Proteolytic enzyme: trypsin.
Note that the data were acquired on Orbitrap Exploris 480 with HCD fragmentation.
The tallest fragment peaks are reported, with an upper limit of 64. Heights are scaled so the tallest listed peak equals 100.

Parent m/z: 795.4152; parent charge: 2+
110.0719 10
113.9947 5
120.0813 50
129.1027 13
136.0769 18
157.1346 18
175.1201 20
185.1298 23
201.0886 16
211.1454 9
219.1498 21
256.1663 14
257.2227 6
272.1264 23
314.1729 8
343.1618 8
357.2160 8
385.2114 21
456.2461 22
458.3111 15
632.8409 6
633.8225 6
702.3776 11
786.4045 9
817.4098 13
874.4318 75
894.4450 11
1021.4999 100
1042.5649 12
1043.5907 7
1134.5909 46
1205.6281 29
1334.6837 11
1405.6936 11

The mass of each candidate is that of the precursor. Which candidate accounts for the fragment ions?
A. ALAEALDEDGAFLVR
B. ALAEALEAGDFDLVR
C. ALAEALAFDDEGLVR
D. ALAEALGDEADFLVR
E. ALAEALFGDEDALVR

Selected: E, ALAEALFGDEDALVR. Matched b and y ion counts: 10 for A, 10 for B, 10 for C, 10 for D and 14 for E.

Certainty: 99%
Fragment assignments: y1 = 175.1201, y4 = 458.3111, y6 = 702.3776, y7 = 817.4098, y8 = 874.4318, y9 = 1021.4999, y10 = 1134.5909, y11 = 1205.6281, y12 = 1334.6837, y13 = 1405.6936, b2 = 185.1298, b3 = 256.1663, b4 = 385.2114, b5 = 456.2461, a2 = 157.1346, a4 = 357.2160, parent-18^2 = 786.4045, internal-AE = 201.0886, internal-AEA = 272.1264, internal-LAE = 314.1729, imm F = 120.0813